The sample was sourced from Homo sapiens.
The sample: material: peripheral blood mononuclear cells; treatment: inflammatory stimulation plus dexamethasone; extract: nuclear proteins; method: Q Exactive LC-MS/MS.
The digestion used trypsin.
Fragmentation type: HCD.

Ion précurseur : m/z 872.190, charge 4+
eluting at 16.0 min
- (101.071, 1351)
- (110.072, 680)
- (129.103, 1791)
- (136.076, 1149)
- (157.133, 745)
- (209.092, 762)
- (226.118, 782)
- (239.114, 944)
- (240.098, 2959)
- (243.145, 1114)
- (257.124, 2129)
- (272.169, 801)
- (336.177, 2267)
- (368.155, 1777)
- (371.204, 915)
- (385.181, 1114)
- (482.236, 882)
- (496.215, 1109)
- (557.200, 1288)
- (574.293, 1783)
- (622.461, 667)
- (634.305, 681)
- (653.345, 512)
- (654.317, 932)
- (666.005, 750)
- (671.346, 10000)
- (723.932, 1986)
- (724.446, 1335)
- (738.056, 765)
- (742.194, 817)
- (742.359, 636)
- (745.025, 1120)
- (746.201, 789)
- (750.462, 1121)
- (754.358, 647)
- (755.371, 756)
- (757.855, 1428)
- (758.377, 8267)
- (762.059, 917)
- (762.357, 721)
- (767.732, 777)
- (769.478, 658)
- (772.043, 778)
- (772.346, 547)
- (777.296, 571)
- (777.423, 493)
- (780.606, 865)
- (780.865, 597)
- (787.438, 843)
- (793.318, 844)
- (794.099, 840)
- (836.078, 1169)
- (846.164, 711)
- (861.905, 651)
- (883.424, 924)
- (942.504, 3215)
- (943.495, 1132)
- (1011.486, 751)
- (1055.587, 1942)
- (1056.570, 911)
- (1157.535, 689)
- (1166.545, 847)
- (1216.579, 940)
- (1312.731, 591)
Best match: NKQQQQQQQQQQQQQQHSAVLALSPSQSPR isolated at M+1
Assignment confidence: about even
Other possibilities: NKQQQQQQQQQQQQQQ[Deamidated]HSAVLALSPSQSPR - less likely; NKQQQQQQQQQQQQQ[Deamidated]QHSAVLALSPSQSPR - less likely; NKQQQQQQQQQQQ[Deamidated]QQQHSAVLALSPSQSPR - less likely
Peak assignments, assuming the first: immonium Q 101.071 | immonium H 110.072 | b2-NH3 226.118 | b2 243.145 | internal QQ 257.124 | y2 272.169 | y6 2+ 336.177 | b3 371.204 | internal QQQ 385.181 | b4-NH3 482.236 | y5 574.293 | b10 2+ 634.305 | y6-H2O 653.345 | y6-NH3 654.317 | y6 671.346 | b6 755.371 | y7 758.377 | b12 2+ 762.357 | b7 883.424 | y9 942.504 | b8 1011.486 | y10 1055.587 | b19-NH3 2+ 1157.535 | y13 1312.731